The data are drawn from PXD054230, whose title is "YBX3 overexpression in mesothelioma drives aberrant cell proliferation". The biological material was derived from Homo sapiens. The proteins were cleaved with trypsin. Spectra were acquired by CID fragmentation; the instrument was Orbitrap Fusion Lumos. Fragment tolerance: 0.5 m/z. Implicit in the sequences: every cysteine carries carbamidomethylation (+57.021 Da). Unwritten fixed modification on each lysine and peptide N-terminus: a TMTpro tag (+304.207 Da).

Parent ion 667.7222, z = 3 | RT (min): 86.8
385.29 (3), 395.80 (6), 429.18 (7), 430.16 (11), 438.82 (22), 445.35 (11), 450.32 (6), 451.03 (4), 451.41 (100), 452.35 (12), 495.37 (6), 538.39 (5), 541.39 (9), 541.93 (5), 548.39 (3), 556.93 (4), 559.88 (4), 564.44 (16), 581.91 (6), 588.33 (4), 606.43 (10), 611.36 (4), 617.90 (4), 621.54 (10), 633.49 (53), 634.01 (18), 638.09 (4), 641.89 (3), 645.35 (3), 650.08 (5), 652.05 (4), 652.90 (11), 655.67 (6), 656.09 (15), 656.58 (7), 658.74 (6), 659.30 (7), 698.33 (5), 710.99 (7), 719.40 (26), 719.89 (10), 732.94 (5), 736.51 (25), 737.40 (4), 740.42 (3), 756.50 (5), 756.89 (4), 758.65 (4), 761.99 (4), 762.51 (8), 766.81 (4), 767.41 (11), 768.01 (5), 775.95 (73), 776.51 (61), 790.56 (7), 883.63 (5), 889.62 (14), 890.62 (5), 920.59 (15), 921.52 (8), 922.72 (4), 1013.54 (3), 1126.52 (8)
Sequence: STILAVDNFN(deam)GIK
ID confidence: 99%
Precursor mass error: +0.4 ppm; Backbone bonds with an ion: 8 of 12; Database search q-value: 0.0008; From protein: RNA-binding motif protein, X-linked 2 (RBMX2, Q9Y388); Protein positions: 89-101; Taxon: Homo sapiens; Order not shown by the fragments: S1-L4, D7-N8
Annotation: 451.41 is y1, 564.44 is y2, 621.54 is y3, 736.51 is y4, 883.63 is y5, 556.93 is y7^2, 641.89 is y9^2, 790.56 is b5, 889.62 is b6, 445.35 is b6^2, 559.88 is b8^2, 633.49 is b9^2, 775.95 is b12^2, 762.51 is a5, 606.43 is b3 or y8^2, 452.35 is y1 isotope, 737.40 is y4 isotope, 890.62 is b6 isotope